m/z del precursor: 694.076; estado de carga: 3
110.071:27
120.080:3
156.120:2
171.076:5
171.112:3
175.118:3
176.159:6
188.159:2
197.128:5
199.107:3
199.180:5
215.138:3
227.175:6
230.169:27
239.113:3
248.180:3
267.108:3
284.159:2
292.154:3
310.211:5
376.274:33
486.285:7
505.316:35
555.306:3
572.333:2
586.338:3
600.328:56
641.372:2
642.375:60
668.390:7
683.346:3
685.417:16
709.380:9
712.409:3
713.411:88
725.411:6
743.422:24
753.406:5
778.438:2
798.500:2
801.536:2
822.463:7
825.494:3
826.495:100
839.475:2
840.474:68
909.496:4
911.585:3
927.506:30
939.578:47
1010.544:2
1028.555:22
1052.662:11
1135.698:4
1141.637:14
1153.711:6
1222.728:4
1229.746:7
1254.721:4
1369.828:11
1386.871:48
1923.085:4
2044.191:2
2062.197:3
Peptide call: (tmt)-QQNILILTSPTHEK(tmt) (almost certain, 99%)
Molecular formula: C87[13C]8H160N22[15N]2O27
Monoisotopic mass: 2079.2094 Da
Share of listed intensity explained: 83%
Bond coverage: 12 of 13
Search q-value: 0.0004
Source protein: PH domain-containing protein (NEMVEDRAFT_v1g243654, A7S8X3)
Taxon: Nematostella vectensis
Order not shown by the fragments: Q1-Q2
Matched peaks:
110.07: H immonium
171.11: internal PT-CO
197.13: internal LT-H2O
199.11: internal PT
199.18: internal IL-CO
215.14: internal LT
227.18: internal IL
230.17: tag ion
239.11: internal TH
267.11: internal HE
376.27: y1
486.29: b2
505.32: y2
572.33: a3
600.33: b3
642.38: y3
685.42: a4
713.41: b4
725.41: y4-H2O
743.42: y4
798.50: a5
822.46: y5-H2O
826.50: b5
840.47: y5
909.50: y6-H2O
911.59: a6
927.51: y6
939.58: b6
1010.54: y7-H2O
1028.56: y7
1052.66: b7
1135.70: b8-H2O
1141.64: y8
1153.71: b8
1222.73: b9-H2O
1254.72: y9

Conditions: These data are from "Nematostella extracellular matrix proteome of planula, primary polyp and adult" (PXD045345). In terms of species, the sample is from Nematostella vectensis. Sample details: material: decellularized mesoglea (extracellular matrix). Proteolysis: trypsin. The measurements were made on Q Exactive.